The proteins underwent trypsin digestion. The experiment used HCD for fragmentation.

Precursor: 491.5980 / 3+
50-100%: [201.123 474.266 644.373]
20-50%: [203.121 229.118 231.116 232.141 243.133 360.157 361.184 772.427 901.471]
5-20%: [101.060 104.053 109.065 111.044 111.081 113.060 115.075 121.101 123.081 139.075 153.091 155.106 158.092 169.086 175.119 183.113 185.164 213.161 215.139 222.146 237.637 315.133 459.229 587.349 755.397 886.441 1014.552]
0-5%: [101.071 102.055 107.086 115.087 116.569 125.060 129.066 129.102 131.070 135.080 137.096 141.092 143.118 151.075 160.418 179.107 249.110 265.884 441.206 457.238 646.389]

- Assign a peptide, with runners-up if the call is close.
  DLMVLEQGIIEGR [99%]

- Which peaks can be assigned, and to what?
  101.071: immonium Q
102.055: immonium E
104.053: immonium M
158.092: y1-NH3
175.119: y1
185.164: internal VL-CO
201.123: a2
203.121: internal MV-CO
213.161: internal VL
215.139: internal LE-CO
229.118: b2
231.116: internal MV
232.141: y2
237.637: y4++
243.133: internal LE
360.157: b3
361.184: y3
457.238: y4-NH3
459.229: b4
474.266: y4
587.349: y5
644.373: y6
755.397: y7-NH3
772.427: y7
886.441: b8
901.471: y8
1014.552: y9

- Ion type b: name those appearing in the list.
  b2, b3, b4 and b8.

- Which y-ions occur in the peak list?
  y1, y2, y3, y4, y5, y6, y7, y8 and y9.

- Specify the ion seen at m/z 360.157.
  The peak at m/z 360.157 is the ion b3, which here means the first 3 residues (DLM), charge 1+.